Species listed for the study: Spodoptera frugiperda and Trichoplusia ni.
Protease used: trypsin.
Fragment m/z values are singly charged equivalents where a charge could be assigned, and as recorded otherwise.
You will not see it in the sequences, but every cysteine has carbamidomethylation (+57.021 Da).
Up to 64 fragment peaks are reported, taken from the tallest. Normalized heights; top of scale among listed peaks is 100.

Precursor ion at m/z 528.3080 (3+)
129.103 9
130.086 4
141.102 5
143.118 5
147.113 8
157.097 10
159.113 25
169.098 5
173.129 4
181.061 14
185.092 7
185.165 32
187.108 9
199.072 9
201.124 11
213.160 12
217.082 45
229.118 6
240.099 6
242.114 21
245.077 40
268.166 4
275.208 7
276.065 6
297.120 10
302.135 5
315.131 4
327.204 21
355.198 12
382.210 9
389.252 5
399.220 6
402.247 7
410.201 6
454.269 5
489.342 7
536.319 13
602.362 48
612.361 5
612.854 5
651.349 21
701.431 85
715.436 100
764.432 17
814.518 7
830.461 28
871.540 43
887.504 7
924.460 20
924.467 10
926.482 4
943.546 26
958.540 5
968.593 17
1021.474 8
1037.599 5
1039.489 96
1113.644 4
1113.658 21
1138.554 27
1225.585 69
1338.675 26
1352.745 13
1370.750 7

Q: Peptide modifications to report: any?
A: Modifications to report: none.

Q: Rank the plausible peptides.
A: LVEQGLLDPETLKK
P(correct): 0.99
Other candidates: n/a

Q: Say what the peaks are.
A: 147.11 -> y1; 275.21 -> y2; 489.34 -> y4; 715.44 -> y6; 830.46 -> y7; 943.55 -> y8; 1113.66 -> y10; 1370.75 -> y12; 213.16 -> b2; 129.10 -> y1-H2O; 130.09 -> y1-NH3; 1352.75 -> y12-H2O; 185.17 -> a2; 297.12 -> int. EQG-H2O; 315.13 -> int. EQG

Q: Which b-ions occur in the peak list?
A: b2.

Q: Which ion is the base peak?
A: Ion: y6. m/z: 715.436. Corresponds to the last 6 residues (PETLKK), charge 1+.